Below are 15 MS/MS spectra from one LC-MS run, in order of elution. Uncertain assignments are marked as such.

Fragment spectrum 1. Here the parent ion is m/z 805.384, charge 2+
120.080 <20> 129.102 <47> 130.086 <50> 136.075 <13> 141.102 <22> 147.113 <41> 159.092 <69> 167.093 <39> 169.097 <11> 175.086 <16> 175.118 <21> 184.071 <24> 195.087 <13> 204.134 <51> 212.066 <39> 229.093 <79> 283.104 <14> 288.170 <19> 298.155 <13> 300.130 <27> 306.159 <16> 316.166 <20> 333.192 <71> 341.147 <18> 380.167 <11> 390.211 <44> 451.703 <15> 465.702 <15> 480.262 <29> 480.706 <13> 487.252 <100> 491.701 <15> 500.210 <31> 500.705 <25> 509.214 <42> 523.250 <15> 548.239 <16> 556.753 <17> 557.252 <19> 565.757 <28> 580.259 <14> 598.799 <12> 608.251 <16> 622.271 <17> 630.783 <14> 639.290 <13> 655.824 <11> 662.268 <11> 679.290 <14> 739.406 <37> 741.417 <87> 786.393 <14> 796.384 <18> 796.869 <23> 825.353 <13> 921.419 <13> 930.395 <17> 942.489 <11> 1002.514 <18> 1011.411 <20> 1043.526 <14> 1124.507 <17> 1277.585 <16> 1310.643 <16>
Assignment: NNAGGH[Carbamidomethyl]ANHSLFWK 0.75 / another sequence or form 0.25
Fragment annotation:
147.113,y1
333.192,y2
480.262,y3
1002.514,y8
598.799,y9²⁺
1310.643,y11
655.824,y11²⁺
229.093,b2
300.130,b3
608.251,b6
679.290,b7
930.395,b9
465.702,b9²⁺
509.214,b10²⁺
565.757,b11²⁺
1277.585,b12
639.290,b12²⁺
129.102,y1-H2O
130.086,y1-NH3
316.166,y2-NH3
212.066,b2-NH3
283.104,b3-NH3
662.268,b7-NH3
500.210,b10-H2O²⁺
500.705,b10-NH3²⁺
556.753,b11-H2O²⁺
557.252,b11-NH3²⁺
630.783,b12-NH3²⁺
580.259,a6
796.384,precursor-H2O²⁺
796.869,precursor-NH3²⁺
380.167,H[Carbamidomethyl]AN internal
120.080,imm(F)
159.092,imm(W)

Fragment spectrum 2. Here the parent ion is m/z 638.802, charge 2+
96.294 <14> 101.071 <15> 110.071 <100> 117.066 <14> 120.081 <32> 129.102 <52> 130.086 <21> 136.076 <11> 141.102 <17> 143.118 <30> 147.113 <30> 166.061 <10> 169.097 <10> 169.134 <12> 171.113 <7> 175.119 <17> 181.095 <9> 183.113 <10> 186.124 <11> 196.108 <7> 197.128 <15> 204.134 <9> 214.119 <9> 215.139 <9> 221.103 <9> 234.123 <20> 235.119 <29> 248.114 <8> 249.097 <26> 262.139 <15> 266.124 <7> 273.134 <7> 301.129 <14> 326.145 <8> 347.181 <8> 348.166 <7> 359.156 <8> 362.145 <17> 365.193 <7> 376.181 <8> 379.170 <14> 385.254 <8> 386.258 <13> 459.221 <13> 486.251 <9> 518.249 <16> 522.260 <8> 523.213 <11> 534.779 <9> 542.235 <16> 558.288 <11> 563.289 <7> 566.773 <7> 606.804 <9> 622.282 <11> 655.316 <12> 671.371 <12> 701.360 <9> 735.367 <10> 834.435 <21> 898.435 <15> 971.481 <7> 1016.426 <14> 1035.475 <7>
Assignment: [Carbamidomethyl]-SPHYIVM[Oxidation]NDK 0.90
Formula: C55H85N15O18S
Source protein: Glutamate/gamma-aminobutyrate antiporter (gadC, P58229)
Position in protein: 500-509
Fragment annotation:
147.113,y1
262.139,y2
376.181,y3
523.213,y4
622.282,y5
735.367,y6
898.435,y7
1035.475,y8
518.249,y8²⁺
566.773,y9²⁺
379.170,b3
542.235,b4
655.316,b5
129.102,y1-H2O
130.086,y1-NH3
359.156,y3-NH3
459.221,y4-CH4SO
558.288,y5-CH4SO
671.371,y6-CH4SO
834.435,y7-CH4SO
486.251,y8-CH4SO²⁺
534.779,y9-CH4SO²⁺
117.066,a1
214.119,a2
606.804,precursor-CH4SO²⁺
110.071,imm(H)
136.076,imm(Y)

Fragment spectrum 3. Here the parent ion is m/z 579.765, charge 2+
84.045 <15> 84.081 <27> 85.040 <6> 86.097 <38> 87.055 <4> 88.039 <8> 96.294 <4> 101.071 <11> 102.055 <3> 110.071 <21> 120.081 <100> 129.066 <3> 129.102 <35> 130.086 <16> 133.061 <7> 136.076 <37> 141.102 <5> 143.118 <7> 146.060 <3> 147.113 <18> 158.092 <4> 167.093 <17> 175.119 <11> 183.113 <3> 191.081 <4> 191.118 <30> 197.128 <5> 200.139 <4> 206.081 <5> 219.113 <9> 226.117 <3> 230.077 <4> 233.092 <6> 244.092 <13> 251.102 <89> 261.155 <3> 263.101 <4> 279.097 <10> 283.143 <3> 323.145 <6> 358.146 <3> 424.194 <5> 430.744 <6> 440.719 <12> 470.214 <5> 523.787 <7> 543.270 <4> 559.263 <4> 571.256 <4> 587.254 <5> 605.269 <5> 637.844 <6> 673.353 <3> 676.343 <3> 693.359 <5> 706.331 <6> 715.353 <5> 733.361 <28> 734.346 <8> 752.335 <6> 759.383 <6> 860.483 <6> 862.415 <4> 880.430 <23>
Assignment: DYFGAH[Carbamidomethyl]TYK 0.60 / another sequence or form 0.40
Fragment annotation:
147.113,y1
676.343,y5
733.361,y6
880.430,y7
440.719,y7²⁺
279.097,b2
129.102,y1-H2O
130.086,y1-NH3
715.353,y6-H2O
862.415,y7-H2O
88.039,a1
251.102,a2
571.256,precursor-NH3²⁺
101.071,GA-CO internal
129.066,GA internal
323.145,GAH[Carbamidomethyl] internal
424.194,GAH[Carbamidomethyl]T internal
470.214,FGAH[Carbamidomethyl] internal
84.081,imm(K-NH3)
110.071,imm(H)
120.081,imm(F)
136.076,imm(Y)

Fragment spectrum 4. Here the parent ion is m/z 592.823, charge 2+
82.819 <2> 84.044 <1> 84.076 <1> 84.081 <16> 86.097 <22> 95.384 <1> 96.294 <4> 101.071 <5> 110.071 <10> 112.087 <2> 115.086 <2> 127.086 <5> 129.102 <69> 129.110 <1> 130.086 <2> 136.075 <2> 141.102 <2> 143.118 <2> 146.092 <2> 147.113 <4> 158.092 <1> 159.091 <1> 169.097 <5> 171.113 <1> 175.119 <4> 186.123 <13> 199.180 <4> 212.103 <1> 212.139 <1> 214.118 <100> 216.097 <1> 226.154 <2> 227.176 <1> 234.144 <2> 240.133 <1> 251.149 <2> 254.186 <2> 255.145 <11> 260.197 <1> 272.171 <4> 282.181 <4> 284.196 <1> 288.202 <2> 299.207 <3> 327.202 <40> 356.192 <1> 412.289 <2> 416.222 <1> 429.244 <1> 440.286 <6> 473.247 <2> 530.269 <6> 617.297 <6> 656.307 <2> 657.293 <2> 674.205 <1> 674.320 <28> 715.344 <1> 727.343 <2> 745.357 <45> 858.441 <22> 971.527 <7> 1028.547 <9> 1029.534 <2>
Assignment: [Carbamidomethyl]-VGLIAGSGGGSPR 0.90
Formula: C49H85N17O17
Source protein: 3-oxoacyl-[acyl-carrier-protein] synthase 1 (fabB, P0A953)
Position in protein: 99-111
Fragment annotation:
175.119,y1
272.171,y2
416.222,y4
473.247,y5
530.269,y6
617.297,y7
674.320,y8
745.357,y9
858.441,y10
971.527,y11
1028.547,y12
214.118,b2
327.202,b3
440.286,b4
158.092,y1-NH3
255.145,y2-NH3
656.307,y8-H2O
657.293,y8-NH3
727.343,y9-H2O
129.102,a1
186.123,a2
299.207,a3
412.289,a4
143.118,GL-CO internal
171.113,GL internal
199.180,LI-CO internal
216.097,AGS internal
227.176,LI internal
284.196,GLI internal
86.097,imm(L/I)
112.087,imm(R-NH3)

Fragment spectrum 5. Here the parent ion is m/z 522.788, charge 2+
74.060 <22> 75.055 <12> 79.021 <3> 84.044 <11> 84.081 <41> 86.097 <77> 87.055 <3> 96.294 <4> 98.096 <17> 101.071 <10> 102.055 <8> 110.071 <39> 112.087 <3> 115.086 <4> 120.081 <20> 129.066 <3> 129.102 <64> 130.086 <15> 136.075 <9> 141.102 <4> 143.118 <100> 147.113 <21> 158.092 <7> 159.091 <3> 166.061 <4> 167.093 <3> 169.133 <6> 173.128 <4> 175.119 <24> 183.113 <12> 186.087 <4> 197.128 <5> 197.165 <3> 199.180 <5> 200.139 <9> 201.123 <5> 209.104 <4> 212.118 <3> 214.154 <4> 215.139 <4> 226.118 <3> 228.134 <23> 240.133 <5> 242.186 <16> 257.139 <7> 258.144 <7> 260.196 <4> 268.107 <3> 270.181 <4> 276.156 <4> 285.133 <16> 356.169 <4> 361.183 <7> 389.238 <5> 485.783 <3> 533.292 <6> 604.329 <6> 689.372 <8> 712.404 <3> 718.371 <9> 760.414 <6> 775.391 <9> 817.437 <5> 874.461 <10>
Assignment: [Carbamidomethyl]-IGVNAGSLEK 0.85 / another sequence or form 0.15
Formula: C44H77N13O16
Source protein: 4-hydroxy-3-methylbut-2-en-1-yl diphosphate synthase (flavodoxin) (ispG, P62622)
Position in protein: 134-143
Fragment annotation:
147.113,y1
276.156,y2
389.238,y3
533.292,y5
604.329,y6
718.371,y7
817.437,y8
874.461,y9
228.134,b2
129.102,y1-H2O
130.086,y1-NH3
258.144,y2-H2O
143.118,a1
200.139,a2
84.044,imm(E-H2O)
84.081,imm(K-NH3)
86.097,imm(L/I)
87.055,imm(N)
102.055,imm(E)

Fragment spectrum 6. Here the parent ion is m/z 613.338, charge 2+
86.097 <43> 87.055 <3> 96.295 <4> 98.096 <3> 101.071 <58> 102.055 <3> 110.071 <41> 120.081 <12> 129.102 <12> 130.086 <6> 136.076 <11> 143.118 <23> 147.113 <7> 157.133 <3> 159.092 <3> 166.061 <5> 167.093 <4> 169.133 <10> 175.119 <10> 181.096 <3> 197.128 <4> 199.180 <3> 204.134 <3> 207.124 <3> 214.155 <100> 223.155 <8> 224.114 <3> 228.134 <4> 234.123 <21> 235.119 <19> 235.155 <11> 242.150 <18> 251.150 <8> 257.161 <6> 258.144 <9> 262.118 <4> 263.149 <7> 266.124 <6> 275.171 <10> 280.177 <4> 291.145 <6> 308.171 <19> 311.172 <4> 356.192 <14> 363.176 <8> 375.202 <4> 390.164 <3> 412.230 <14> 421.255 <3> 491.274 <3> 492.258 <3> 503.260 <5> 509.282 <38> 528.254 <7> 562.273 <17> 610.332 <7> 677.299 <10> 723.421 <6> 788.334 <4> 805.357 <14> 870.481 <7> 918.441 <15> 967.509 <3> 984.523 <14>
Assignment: [Carbamidomethyl]-ALNFLTPHQK 0.70 / another sequence or form 0.30
Fragment annotation:
147.113,y1
275.171,y2
412.230,y3
509.282,y4
610.332,y5
870.481,y7
984.523,y8
242.150,b2
356.192,b3
503.260,b4
129.102,y1-H2O
130.086,y1-NH3
257.161,y2-H2O
258.144,y2-NH3
491.274,y4-H2O
492.258,y4-NH3
101.071,a1
214.155,a2
207.124,PH-CO internal
228.134,LN internal
234.123,NF-CO internal
235.119,PH internal
262.118,NF internal
266.124,HQ internal
363.176,PHQ internal
375.202,LNF internal
86.097,imm(L/I)
87.055,imm(N)
110.071,imm(H)
120.081,imm(F)

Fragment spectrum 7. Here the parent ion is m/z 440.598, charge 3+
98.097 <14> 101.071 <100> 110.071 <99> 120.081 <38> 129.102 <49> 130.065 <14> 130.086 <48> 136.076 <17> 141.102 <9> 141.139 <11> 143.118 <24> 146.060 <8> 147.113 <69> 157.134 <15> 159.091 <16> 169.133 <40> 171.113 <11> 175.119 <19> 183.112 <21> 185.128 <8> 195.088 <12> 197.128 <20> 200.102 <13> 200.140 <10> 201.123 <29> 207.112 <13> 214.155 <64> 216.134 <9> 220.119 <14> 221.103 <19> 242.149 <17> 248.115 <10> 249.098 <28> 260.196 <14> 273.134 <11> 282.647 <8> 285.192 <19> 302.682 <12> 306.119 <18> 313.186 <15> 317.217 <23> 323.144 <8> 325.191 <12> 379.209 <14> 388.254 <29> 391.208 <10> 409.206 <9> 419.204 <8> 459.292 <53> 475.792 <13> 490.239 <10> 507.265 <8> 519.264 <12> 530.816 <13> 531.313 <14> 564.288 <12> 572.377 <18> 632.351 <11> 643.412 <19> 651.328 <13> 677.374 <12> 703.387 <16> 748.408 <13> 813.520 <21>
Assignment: [Carbamidomethyl]-AIQHGLAIAAGIK 0.65 / AIQH[Carbamidomethyl]GLAIAAGIK 0.05 / another sequence or form 0.30
Fragment annotation, assuming the first:
147.113,y1
260.196,y2
317.217,y3
388.254,y4
459.292,y5
572.377,y6
643.412,y7
813.520,y9
475.792,y10²⁺
242.149,b2
507.265,b4
564.288,b5
282.647,b5²⁺
677.374,b6
748.408,b7
129.102,y1-H2O
130.086,y1-NH3
531.313,y11-NH3²⁺
490.239,b4-NH3
101.071,a1
214.155,a2
143.118,GL-CO internal
157.134,LA-CO internal
171.113,GL internal
185.128,LA internal
195.088,HG internal
200.102,AAG internal
313.186,IAAG internal
323.144,QHG internal
379.209,IQH internal
110.071,imm(H)

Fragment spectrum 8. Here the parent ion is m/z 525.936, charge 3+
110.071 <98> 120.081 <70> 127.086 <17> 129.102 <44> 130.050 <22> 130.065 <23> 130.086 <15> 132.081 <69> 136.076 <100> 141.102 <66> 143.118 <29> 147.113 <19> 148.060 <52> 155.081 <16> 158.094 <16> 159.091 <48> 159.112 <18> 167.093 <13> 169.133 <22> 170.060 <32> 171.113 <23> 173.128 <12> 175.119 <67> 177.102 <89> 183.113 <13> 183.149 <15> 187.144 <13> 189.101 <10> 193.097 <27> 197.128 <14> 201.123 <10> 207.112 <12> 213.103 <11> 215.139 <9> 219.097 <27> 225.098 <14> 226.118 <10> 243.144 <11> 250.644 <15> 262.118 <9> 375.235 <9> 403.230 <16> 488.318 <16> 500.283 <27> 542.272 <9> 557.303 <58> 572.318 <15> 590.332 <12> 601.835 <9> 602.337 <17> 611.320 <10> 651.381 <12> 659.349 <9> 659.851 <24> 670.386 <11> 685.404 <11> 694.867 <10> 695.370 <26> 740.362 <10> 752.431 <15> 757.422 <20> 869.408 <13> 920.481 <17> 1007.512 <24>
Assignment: [Carbamidomethyl]-FGAVHSYSIGPVER 0.70 / another sequence or form 0.30
Fragment annotation:
175.119,y1
403.230,y3
500.283,y4
250.644,y4²⁺
557.303,y5
670.386,y6
757.422,y7
920.481,y8
1007.512,y9
262.118,b2
158.094,y1-NH3
177.102,a1
110.071,imm(H)
120.081,imm(F)
136.076,imm(Y)

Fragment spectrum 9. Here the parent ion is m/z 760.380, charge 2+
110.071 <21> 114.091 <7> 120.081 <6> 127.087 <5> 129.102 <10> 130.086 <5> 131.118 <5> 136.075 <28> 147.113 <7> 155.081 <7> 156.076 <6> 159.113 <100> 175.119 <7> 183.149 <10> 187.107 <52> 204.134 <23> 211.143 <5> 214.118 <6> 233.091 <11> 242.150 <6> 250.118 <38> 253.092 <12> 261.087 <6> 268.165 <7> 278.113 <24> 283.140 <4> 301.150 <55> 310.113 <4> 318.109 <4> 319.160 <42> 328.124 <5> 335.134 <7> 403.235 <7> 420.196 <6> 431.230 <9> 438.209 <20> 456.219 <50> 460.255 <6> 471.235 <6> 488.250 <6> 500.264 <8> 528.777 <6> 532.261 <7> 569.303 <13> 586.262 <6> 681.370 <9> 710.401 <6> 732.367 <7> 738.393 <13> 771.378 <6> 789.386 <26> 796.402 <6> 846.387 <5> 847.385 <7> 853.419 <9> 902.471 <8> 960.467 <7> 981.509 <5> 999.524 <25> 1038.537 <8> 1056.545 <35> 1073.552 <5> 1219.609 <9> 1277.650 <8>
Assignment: SVNYGPLGYIHN[Deamidated]GK 0.99
Formula: C69H102N18O21
Source protein: L-asparaginase 2 (ansB, P00805)
Position in protein: 195-208
Fragment annotation:
147.113,y1
204.134,y2
319.160,y3
456.219,y4
569.303,y5
732.367,y6
789.386,y7
902.471,y8
999.524,y9
500.264,y9²⁺
1056.545,y10
528.777,y10²⁺
1219.609,y11
187.107,b2
301.150,b3
129.102,y1-H2O
130.086,y1-NH3
438.209,y4-H2O
283.140,b3-H2O
159.113,a2
127.087,GP-CO internal
155.081,GP internal
183.149,PL-CO internal
211.143,PL internal
214.118,VN internal
250.118,NY-CO internal
253.092,HN[Deamidated] internal
268.165,GPL internal
278.113,NY internal
310.113,HN[Deamidated]G internal
335.134,NYG internal
431.230,YGPL internal
471.235,GYIH internal
681.370,PLGYIH internal
110.071,imm(H)
136.075,imm(Y)

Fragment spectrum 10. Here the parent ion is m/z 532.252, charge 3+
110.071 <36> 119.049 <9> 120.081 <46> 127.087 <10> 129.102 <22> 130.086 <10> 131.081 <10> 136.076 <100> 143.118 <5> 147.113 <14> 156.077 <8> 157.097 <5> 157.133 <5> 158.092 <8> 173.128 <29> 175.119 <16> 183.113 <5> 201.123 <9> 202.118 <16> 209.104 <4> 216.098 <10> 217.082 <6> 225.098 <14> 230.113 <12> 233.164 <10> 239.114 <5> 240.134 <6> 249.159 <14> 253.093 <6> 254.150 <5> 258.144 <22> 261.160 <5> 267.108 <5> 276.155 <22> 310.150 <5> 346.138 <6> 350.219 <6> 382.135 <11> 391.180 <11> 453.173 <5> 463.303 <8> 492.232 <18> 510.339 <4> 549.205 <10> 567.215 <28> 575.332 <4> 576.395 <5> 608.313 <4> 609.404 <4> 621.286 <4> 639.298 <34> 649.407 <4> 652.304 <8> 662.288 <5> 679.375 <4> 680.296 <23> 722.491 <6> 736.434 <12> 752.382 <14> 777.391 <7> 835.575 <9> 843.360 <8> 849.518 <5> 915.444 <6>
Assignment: N[Deamidated]HEAGGIYLFTDEK 0.99
Formula: C71H103N17O25
Source protein: Putative monooxygenase YdhR (ydhR, P0ACX3)
Position in protein: 47-60
Fragment annotation:
147.113,y1
276.155,y2
391.180,y3
492.232,y4
639.298,y5
752.382,y6
915.444,y7
253.093,b2
382.135,b3
453.173,b4
567.215,b6
680.296,b7
843.360,b8
129.102,y1-H2O
130.086,y1-NH3
258.144,y2-H2O
621.286,y5-H2O
549.205,b6-H2O
662.288,b7-H2O
225.098,a2
652.304,a7
217.082,TD internal
233.164,LF-CO internal
239.114,HE-CO internal
261.160,LF internal
267.108,HE internal
110.071,imm(H)
120.081,imm(F)
136.076,imm(Y)

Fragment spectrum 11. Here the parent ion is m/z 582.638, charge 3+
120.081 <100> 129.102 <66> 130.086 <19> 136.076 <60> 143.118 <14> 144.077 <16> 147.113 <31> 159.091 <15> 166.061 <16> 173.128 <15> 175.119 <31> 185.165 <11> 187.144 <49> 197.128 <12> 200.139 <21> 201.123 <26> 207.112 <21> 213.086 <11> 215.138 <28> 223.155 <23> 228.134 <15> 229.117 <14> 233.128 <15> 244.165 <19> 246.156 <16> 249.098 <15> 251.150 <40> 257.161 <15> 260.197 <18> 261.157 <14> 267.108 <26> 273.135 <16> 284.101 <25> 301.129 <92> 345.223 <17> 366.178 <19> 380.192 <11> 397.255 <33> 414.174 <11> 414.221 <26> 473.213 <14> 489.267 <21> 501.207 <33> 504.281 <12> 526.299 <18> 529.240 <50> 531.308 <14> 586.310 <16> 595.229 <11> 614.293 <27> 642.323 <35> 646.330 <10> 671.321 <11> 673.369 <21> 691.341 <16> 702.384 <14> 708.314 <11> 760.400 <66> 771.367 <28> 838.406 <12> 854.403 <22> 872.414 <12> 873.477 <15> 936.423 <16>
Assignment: YHLDIETLSFEHLK via the M+1 peak 0.99
Formula: C81H121N19O24
Source protein: Diaminopropionate ammonia-lyase (ygeX, P66901)
Position in protein: 93-106
Fragment annotation:
147.113,y1
260.197,y2
397.255,y3
526.299,y4
673.369,y5
760.400,y6
873.477,y7
301.129,b2
529.240,b4
642.323,b5
771.367,b6
872.414,b7
129.102,y1-H2O
130.086,y1-NH3
854.403,b7-H2O
273.135,a2
173.128,LS-CO internal
187.144,TL-CO internal
197.128,TL-H2O internal
201.123,LS internal
215.138,TL internal
223.155,HL-CO internal
229.117,LD internal
249.098,EH-H2O internal
251.150,HL internal
267.108,EH internal
366.178,HLD internal
380.192,EHL internal
414.174,FEH internal
501.207,SFEH internal
120.081,imm(F)
136.076,imm(Y)

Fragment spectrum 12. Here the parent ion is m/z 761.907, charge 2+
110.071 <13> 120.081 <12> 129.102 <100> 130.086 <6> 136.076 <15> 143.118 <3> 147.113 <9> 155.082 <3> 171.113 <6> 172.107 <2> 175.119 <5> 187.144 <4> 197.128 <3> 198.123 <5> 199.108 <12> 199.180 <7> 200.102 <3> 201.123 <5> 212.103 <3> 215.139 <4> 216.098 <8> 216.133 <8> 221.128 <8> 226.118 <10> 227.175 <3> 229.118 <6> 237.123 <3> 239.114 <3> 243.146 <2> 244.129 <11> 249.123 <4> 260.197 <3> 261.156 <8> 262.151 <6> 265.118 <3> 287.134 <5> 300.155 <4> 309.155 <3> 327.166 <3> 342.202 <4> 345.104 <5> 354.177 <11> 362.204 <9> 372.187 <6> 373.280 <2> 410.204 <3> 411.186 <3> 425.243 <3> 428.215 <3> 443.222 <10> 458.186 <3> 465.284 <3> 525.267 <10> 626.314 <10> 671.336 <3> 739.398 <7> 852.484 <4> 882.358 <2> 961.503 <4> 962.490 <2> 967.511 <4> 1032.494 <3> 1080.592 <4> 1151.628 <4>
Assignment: [Carbamidomethyl]-VSQALDILTYTNK 0.75 / another sequence or form 0.25
Fragment annotation:
147.113,y1
261.156,y2
362.204,y3
525.267,y4
626.314,y5
739.398,y6
852.484,y7
967.511,y8
1080.592,y9
1151.628,y10
244.129,b2
372.187,b3
443.222,b4
671.336,b6
130.086,y1-NH3
243.146,y2-H2O
226.118,b2-H2O
354.177,b3-H2O
129.102,a1
216.133,a2
172.107,QA-CO internal
187.144,LT-CO internal
197.128,LT-H2O internal
199.180,IL-CO internal
200.102,QA internal
201.123,LD-CO internal
215.139,LT internal
216.098,SQ internal
227.175,IL internal
229.118,LD internal
237.123,TY-CO internal
265.118,TY internal
287.134,SQA internal
300.155,ALD internal
342.202,LDI internal
428.215,QALD internal
136.076,imm(Y)

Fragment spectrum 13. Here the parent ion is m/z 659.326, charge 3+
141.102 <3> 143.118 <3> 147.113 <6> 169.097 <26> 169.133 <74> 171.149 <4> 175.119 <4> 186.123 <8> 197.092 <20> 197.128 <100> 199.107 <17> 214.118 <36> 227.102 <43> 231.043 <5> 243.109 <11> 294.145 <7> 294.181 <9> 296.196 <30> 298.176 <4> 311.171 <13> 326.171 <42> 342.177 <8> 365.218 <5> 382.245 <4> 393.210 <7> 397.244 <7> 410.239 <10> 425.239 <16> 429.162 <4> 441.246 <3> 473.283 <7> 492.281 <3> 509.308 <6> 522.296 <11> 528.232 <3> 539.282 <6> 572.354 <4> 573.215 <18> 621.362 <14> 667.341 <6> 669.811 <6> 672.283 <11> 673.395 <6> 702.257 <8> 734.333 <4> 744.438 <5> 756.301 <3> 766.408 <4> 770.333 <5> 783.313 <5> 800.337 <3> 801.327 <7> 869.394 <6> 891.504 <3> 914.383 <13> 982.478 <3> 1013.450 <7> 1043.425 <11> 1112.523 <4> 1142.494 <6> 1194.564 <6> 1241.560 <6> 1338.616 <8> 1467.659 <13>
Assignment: VNPVVPEVVNQVC[Glutathione]FK 0.90
Formula: C86H138N22O27S2
Source protein: Aspartate ammonia-lyase (aspA, Q8XDS0)
Position in protein: 328-342
Fragment annotation:
147.113,y1
294.181,y2
702.257,y3
801.327,y4
1043.425,y6
1142.494,y7
1241.560,y8
1467.659,y10
734.333,y10²⁺
214.118,b2
311.171,b3
410.239,b4
509.308,b5
783.313,y4-H2O
197.092,b2-NH3
294.145,b3-NH3
393.210,b4-NH3
492.281,b5-NH3
186.123,a2
382.245,a4
296.196,PVV internal
326.171,VPE internal
342.177,VNQ internal
425.239,VVPE internal
441.246,VVNQ internal
539.282,PEVVN internal
621.362,PVVPEV internal
667.341,PEVVNQ internal

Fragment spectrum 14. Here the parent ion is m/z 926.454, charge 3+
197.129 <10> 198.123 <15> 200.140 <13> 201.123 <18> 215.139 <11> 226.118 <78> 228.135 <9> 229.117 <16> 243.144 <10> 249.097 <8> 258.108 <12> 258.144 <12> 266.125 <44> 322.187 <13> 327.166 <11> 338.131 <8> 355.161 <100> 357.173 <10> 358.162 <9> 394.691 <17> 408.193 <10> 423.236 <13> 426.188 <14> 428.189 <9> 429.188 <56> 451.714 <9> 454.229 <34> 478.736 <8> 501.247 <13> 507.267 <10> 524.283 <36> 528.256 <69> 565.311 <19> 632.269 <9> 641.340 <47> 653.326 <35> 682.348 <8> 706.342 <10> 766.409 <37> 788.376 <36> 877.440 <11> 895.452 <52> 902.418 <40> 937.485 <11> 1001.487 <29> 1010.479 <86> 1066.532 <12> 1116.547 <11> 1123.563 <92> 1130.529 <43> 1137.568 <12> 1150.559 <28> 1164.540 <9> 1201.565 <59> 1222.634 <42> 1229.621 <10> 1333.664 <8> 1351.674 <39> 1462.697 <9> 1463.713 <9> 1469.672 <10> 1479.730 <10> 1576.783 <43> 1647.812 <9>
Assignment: [Carbamidomethyl]-AHYVLM[Oxidation]NVEAPQEVIDELETTFR 0.70 / another sequence or form 0.30
Fragment annotation:
322.187,y2
423.236,y3
524.283,y4
653.326,y5
327.166,y5²⁺
766.409,y6
895.452,y7
1010.479,y8
1123.563,y9
1222.634,y10
1351.674,y11
1479.730,y12
1576.783,y13
1647.812,y14
266.125,b2
429.188,b3
528.256,b4
641.340,b5
788.376,b6
394.691,b6²⁺
902.418,b7
451.714,b7²⁺
1001.487,b8
501.247,b8²⁺
1130.529,b9
1201.565,b10
877.440,y7-H2O
1333.664,y11-H2O
1462.697,y12-NH3
1116.547,y19-H2O²⁺
937.485,b8-CH4SO
1066.532,b9-CH4SO
1137.568,b10-CH4SO
198.123,PQ-CO internal
201.123,VE-CO internal
226.118,PQ internal
229.117,VE internal
258.108,QE internal
355.161,PQE internal
358.162,IDE internal
454.229,PQEV internal
1463.713,y12-NH3 M+1

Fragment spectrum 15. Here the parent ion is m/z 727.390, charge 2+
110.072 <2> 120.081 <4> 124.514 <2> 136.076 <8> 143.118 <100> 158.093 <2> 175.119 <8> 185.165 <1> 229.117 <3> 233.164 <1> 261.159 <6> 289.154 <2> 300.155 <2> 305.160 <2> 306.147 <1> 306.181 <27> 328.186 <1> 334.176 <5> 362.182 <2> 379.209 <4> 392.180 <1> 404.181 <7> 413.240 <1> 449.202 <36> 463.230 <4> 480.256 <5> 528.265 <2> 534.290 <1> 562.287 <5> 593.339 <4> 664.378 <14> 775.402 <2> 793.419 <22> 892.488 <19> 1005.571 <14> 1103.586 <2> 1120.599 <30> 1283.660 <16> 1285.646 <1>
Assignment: [Carbamidomethyl]-IYDLVEAITGFR 0.85 / another sequence or form 0.15
Formula: C67H104N16O20
Source protein: NADH-quinone oxidoreductase subunit C/D (nuoC, Q8XCW9)
Position in protein: 346-357
Fragment annotation:
175.119,y1
379.209,y3
480.256,y4
593.339,y5
664.378,y6
793.419,y7
892.488,y8
1005.571,y9
1120.599,y10
1283.660,y11
334.176,b2
449.202,b3
562.287,b4
158.093,y1-NH3
305.160,y2-NH3
362.182,y3-NH3
463.230,y4-NH3
775.402,y7-H2O
143.118,a1
306.181,a2
534.290,a4
229.117,DL internal
300.155,VEA internal
306.147,TGF internal
328.186,DLV internal
392.180,YDL internal
413.240,LVEA internal
120.081,imm(F)
136.076,imm(Y)

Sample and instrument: Organism: Escherichia coli. Enzyme used for proteolysis: trypsin. The measurements used Q Exactive as the mass spectrometer and HCD for fragmentation.